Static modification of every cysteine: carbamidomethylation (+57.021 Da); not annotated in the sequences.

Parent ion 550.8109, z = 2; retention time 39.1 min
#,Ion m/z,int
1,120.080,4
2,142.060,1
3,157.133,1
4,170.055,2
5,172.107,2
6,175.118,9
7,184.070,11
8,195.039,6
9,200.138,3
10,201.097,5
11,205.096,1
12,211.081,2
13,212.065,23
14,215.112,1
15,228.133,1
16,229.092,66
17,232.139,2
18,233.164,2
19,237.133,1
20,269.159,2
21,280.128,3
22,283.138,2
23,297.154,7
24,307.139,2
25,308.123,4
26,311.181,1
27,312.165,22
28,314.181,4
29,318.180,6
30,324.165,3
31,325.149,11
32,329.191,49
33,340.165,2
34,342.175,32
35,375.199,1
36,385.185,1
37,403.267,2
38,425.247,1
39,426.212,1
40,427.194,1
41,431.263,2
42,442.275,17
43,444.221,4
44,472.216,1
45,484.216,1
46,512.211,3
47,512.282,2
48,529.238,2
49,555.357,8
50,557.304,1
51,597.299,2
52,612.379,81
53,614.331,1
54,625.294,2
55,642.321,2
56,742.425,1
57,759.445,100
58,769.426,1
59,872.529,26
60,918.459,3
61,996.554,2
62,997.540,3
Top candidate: NNLFGLIPGR
Match probability: 99%
Mods: none; Calculated mass: 1099.6138 Da; Matched intensity: 86%; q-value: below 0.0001
Peak identities: y7 759.445 | y6 612.379 | b2 229.092 | y3 329.191 | b3 342.175 | y8 872.529 | b2-NH3 212.065 | y3-NH3 312.165 | y4 442.275 | b3-NH3 325.149 | y1 175.118 | y5 555.357 | int LFG 318.180 | a2 201.097 | imm F 120.080 | a3 314.181 | int NL-CO 200.138 | b3-H2O 324.165 | b2-H2O 211.081 | int LFGL 431.263 | b5-NH3 529.238 | b6-NH3 642.321 | y2 232.139 | y7-NH3 742.425 | y2-NH3 215.112 | y4-NH3 425.247 | b4-NH3 472.216 | y3-H2O 311.181 | int NL 228.133 | int FG 205.096 | int NLF 375.199

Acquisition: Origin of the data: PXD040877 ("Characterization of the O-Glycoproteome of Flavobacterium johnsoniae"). This sample is of Flavobacterium johnsoniae UW101 origin. Experimental condition: strain: UW101; material: soluble fraction; extract: SDS-PAGE gel bands, trypsin digest. Cleavage enzyme: trypsin. Instrument used: Orbitrap Fusion Lumos.